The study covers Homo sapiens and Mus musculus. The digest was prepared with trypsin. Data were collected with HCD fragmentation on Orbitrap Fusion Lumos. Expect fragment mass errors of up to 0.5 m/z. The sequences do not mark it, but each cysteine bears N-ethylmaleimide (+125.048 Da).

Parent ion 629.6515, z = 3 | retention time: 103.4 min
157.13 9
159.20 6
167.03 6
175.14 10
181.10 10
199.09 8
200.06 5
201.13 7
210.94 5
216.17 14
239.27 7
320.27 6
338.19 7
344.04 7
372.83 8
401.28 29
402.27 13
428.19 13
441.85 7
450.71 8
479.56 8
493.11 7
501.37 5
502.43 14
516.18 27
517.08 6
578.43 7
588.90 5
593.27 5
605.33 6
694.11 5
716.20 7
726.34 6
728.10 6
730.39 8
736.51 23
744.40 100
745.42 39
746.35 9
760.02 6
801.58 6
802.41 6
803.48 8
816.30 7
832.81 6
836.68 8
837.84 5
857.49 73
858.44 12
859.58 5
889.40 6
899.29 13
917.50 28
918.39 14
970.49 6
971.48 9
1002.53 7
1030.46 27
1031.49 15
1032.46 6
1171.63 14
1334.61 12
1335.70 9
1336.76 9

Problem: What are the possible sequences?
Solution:
1) SQVTHYSNLLCDLLR [0.99]

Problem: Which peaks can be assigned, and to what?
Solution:
- 157.13: y1-H2O
- 175.14: y1
- 199.09: b2-NH3
- 201.13: y3++
- 216.17: b2
- 372.83: y5++
- 401.28: y3
- 516.18: b9++ or y4
- 726.34: y5-H2O
- 736.51: y11++
- 744.40: y5
- 745.42: y5 iso1
- 803.48: b7
- 836.68: y13++
- 857.49: y6
- 858.44: y6 iso1
- 917.50: b8
- 918.39: b8 iso1
- 970.49: y7
- 1030.46: b9
- 1031.49: b9 iso1
- 1171.63: y9
- 1334.61: y10
- 1335.70: y10 iso1